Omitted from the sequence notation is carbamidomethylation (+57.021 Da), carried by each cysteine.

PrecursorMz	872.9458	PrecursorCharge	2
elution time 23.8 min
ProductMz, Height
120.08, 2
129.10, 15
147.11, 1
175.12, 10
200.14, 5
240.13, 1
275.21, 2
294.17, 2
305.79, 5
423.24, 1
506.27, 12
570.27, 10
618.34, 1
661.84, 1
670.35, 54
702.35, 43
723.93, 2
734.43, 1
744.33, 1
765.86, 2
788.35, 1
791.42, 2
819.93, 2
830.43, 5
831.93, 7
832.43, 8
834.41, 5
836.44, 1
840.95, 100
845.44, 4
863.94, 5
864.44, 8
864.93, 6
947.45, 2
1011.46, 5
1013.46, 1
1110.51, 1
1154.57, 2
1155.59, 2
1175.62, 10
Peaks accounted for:
- y1, 175.12
- y3, 423.24
- y4, 570.27
- y8, 1011.46
- y11^2, 702.35
- b6, 734.43
- b10, 1175.62
- y4-64, 506.27
- y8-64, 947.45
- y11-64^2, 670.35
- b5-17, 618.34
- precursor-64^2, 840.95
- precursor-18^2, 863.94
- immonium F, 120.08
- precursor-18^2 M+1, 864.44
ID: LLDHRVPQTDM(+15.99)TFR (prob. 0.90)
Modifications: oxidation on M11 | Formula: C75H121N23O23S | Calculated mass: 1743.8726 Da | Precursor error: +2.5 ppm | Explained intensity: 76% | Bond coverage: 5 of 13 | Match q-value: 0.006 | Source protein: Apolipoprotein B-100 (APOB, P04114) | Protein positions: 1211-1224 | Precursor neutral mass: 1743.877 Da

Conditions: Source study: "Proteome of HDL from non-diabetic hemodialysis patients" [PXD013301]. Organism: Homo sapiens. Cleaved with trypsin. Instrument for these spectra: Q Exactive.